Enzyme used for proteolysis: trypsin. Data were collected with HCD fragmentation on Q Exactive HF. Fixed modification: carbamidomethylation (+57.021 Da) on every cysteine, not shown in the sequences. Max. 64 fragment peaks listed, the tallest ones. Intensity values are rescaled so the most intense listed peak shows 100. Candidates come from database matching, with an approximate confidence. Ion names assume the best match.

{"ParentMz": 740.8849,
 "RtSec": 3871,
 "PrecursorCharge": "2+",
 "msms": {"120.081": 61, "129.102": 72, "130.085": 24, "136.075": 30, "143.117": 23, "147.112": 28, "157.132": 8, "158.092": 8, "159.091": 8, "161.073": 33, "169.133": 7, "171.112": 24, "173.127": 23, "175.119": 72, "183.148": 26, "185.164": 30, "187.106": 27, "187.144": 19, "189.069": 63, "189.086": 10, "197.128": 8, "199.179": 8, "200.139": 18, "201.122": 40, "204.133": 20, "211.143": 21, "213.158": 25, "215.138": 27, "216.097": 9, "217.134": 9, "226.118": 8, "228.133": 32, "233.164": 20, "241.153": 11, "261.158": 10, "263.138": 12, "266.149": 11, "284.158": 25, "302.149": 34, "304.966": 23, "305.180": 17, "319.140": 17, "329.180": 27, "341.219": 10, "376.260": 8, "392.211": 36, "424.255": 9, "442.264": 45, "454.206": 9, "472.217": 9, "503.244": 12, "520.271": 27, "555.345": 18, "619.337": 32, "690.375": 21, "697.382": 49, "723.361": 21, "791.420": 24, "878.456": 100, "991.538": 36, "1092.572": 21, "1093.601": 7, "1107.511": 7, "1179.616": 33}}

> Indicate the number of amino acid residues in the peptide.
Length: 15 residues.

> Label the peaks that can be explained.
{"y_1 +K": 147.112, "y_2 +G": 204.133, "y_3 +T": 305.180, "y_4 +S": 392.211, "y_5 +Q": 520.271, "y_6 +V": 619.337, "y_7 +A": 690.375, "y_8 +T": 791.420, "y_9 +S": 878.456, "y_10 +I": 991.538, "y_12 +ST": 1179.616, "b_2 +GM": 189.069, "b_3 +L": 302.149, "y_1-H2O": 129.102, "y_1-NH3": 130.085, "y_2-NH3": 187.106, "y_5-NH3": 503.244, "b_5-H2O": 472.217, "a_2": 161.073}

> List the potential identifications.
GMLSTISTAVQSTGK - very strong, 99%

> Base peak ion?
At m/z 878.456: y_9, corresponding to the last 9 residues (STAVQSTGK), charge 1+.

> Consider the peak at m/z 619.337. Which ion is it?
The peak at m/z 619.337 is assigned to y_6, which represents the last 6 residues (VQSTGK), charge 1+.

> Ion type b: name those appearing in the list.
b2 and b3.

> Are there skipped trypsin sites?
Missed cleavages: none.